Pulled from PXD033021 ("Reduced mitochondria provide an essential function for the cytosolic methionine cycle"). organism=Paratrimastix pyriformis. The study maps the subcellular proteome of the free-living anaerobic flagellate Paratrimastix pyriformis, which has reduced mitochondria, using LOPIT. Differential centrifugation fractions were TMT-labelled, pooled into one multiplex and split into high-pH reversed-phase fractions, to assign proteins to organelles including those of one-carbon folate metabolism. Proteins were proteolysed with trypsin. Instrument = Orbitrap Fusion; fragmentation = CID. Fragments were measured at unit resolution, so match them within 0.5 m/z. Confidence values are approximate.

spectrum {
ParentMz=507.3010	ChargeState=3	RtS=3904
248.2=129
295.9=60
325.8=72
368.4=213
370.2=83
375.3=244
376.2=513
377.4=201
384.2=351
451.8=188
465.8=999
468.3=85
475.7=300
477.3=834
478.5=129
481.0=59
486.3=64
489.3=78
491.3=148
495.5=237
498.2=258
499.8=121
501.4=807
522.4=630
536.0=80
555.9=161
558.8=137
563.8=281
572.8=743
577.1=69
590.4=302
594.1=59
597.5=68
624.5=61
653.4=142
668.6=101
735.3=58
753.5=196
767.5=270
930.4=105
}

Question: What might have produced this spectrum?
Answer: [TMT6plex]-HEATVYLTK[TMT6plex] 99%

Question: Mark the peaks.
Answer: y1 at 376.2 | y2 at 477.3 | y3 at 590.4 | y3++ at 295.9 | y4 at 753.5 | b5 at 767.5 | b5++ at 384.2 | b6 at 930.4 | b6++ at 465.8 | b7++ at 522.4 | b8++ at 572.8 | y4-H2O++ at 368.4 | b4-H2O++ at 325.8 | b5-H2O++ at 375.3 | b8-H2O++ at 563.8 | a2 or y6-H2O++ at 468.3 | prec-H2O+++ at 501.4

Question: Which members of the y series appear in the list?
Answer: y1, y2, y3 and y4.

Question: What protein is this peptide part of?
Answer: DUF214 family protein (PAPYR_256, A0ABQ8UV89), residues 190 to 198.

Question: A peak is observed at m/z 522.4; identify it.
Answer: m/z 522.4 is due to b7++, that is, the first 7 residues (HEATVYL), charge 2+.

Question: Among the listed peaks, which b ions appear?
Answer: b5, b6, b7 and b8.